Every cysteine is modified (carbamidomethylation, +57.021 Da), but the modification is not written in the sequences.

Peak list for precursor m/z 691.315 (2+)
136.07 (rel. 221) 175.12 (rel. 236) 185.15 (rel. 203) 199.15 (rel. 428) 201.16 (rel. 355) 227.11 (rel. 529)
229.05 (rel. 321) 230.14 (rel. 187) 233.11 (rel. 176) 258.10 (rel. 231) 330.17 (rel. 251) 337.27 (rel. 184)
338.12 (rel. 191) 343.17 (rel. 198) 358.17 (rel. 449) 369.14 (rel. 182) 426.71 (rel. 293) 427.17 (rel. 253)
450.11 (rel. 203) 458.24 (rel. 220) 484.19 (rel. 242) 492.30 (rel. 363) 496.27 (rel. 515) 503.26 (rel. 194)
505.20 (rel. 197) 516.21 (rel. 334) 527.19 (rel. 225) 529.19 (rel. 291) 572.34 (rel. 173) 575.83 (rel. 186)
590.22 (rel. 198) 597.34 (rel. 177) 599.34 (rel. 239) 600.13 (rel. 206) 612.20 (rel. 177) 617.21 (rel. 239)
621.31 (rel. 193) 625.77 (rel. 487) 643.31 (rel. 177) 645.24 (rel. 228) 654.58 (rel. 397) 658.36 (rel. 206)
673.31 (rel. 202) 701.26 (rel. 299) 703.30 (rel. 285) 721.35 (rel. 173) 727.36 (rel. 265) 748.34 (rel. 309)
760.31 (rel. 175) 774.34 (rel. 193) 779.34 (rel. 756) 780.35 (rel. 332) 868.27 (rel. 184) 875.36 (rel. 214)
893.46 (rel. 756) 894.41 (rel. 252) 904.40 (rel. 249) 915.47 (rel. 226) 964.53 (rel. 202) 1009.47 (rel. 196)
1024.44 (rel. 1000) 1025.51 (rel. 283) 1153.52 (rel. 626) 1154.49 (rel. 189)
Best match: MPEMNGTEFLGR [0.99]
Chemical formula: C58H92N16O19S2; Calculated monoisotopic mass: 1380.6166 Da; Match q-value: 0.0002; Observed mass: 1380.615 Da; Order not shown by the fragments: G6-T7, F9-G11
Peak identities:
136.07 (rel. 221)(?) 175.12 (rel. 236)(y1+) 185.15 (rel. 203)(?) 199.15 (rel. 428)(?) 201.16 (rel. 355)(a2+) 227.11 (rel. 529)(?)
229.05 (rel. 321)(b2+) 230.14 (rel. 187)(?) 233.11 (rel. 176)(?) 258.10 (rel. 231)(?) 330.17 (rel. 251)(a3+) 337.27 (rel. 184)(?)
338.12 (rel. 191)(?) 343.17 (rel. 198)(?) 358.17 (rel. 449)(b3+) 369.14 (rel. 182)(?) 426.71 (rel. 293)(?) 427.17 (rel. 253)(?)
450.11 (rel. 203)(?) 458.24 (rel. 220)(?) 484.19 (rel. 242)(?) 492.30 (rel. 363)(y4+) 496.27 (rel. 515)(?) 503.26 (rel. 194)(?)
505.20 (rel. 197)(?) 516.21 (rel. 334)(?) 527.19 (rel. 225)(?) 529.19 (rel. 291)(?) 572.34 (rel. 173)(?) 575.83 (rel. 186)(?)
590.22 (rel. 198)(?) 597.34 (rel. 177)(?) 599.34 (rel. 239)(?) 600.13 (rel. 206)(?) 612.20 (rel. 177)(?) 617.21 (rel. 239)(?)
621.31 (rel. 193)(y5+) 625.77 (rel. 487)(y11++) 643.31 (rel. 177)(b6-NH3+) 645.24 (rel. 228)(?) 654.58 (rel. 397)(?) 658.36 (rel. 206)(?)
673.31 (rel. 202)(?) 701.26 (rel. 299)(?) 703.30 (rel. 285)(?) 721.35 (rel. 173)(?) 727.36 (rel. 265)(?) 748.34 (rel. 309)(?)
760.31 (rel. 175)(?) 774.34 (rel. 193)(?) 779.34 (rel. 756)(y7+) 780.35 (rel. 332)(y7+ 13C) 868.27 (rel. 184)(?) 875.36 (rel. 214)(?)
893.46 (rel. 756)(y8+) 894.41 (rel. 252)(y8+ 13C) 904.40 (rel. 249)(?) 915.47 (rel. 226)(?) 964.53 (rel. 202)(?) 1009.47 (rel. 196)(?)
1024.44 (rel. 1000)(y9+) 1025.51 (rel. 283)(y9+ 13C) 1153.52 (rel. 626)(y10+) 1154.49 (rel. 189)(y10+ 13C)

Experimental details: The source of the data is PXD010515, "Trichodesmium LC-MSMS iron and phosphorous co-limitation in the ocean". Species: Trichodesmium erythraeum IMS101. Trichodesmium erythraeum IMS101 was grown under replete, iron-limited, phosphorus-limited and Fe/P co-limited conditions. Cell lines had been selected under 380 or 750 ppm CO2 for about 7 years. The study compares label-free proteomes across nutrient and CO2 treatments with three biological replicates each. Sample conditions: strain: IMS101. Digestion enzyme: trypsin. Note that the instrument was Orbitrap Fusion. Fragments were measured at unit resolution, so match them within 0.5 m/z.